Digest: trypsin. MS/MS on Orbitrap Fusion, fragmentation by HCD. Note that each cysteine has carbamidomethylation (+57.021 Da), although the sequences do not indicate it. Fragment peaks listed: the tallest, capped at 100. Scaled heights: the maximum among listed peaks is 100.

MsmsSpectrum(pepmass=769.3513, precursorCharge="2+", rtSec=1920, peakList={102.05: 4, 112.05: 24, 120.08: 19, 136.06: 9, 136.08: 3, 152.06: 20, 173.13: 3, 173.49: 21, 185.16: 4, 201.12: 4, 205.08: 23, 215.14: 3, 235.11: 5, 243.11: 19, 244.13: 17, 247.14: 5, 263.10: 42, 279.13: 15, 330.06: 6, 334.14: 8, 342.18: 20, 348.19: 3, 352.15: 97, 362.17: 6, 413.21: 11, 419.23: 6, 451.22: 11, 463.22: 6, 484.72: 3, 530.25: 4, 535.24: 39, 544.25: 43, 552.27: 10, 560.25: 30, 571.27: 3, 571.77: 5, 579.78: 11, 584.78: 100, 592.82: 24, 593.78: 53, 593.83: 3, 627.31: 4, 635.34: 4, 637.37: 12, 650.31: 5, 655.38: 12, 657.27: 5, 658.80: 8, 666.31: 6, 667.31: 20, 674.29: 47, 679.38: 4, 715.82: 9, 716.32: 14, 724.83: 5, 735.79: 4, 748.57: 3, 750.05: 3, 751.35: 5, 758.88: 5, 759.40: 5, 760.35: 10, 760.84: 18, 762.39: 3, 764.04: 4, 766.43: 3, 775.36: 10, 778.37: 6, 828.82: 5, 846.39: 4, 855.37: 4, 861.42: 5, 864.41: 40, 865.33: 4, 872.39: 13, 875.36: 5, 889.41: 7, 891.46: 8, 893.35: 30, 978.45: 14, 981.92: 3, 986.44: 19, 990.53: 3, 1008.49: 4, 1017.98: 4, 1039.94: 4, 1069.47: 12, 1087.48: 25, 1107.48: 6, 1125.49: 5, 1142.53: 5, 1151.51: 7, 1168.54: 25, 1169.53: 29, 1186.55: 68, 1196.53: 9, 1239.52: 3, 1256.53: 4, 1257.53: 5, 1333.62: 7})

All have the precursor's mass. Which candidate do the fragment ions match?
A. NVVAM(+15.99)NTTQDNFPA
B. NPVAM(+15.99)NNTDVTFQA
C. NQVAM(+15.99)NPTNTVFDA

Best fit: C
b and y ions that find a matching peak: 0 for A, 0 for B and 19 for C.

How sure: high, 99%
Explained peaks:
120.08  imm F
173.13  internal-TV-28
201.12  internal-TV
205.08  y(2)
235.11  internal-FD-28
243.11  b(2)
247.14  internal-VF
263.10  internal-FD
334.14  y(3)-18
342.18  b(3)
348.19  internal-TVF
352.15  y(3)
362.17  internal-VFD
413.21  b(4)
451.22  y(4)
463.22  internal-TVFD
552.27  y(5)
560.25  b(5)
657.27  b(6)-17
666.31  y(6)
674.29  b(6)
760.35  parent-18(2+)
760.84  parent-17(2+)
846.39  y(8)-18
855.37  b(8)-17
864.41  y(8)
872.39  b(8)
978.45  y(9)
986.44  b(9)
1069.47  b(10)-18
1087.48  b(10)
1107.48  y(10)-18
1125.49  y(10)
1168.54  b(11)-18
1169.53  b(11)-17
1186.55  b(11)
1196.53  y(11)
1333.62  b(12)